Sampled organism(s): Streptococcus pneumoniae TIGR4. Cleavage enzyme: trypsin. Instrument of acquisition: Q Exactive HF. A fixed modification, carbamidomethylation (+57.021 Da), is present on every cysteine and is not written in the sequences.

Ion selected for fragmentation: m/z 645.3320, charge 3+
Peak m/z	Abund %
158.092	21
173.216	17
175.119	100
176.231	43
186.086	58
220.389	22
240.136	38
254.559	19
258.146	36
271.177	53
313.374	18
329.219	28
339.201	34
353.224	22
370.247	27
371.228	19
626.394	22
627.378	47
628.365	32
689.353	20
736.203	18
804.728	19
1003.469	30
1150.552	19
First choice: ANLVVSEAFANEGPTMKR [uncertain]
Precursor neutral mass: 1932.974 Da
Fragment assignments:
- 175.12: y1+
- 1150.55: y10+
- 186.09: b2+
- 158.09: a2+
- 271.18: a3+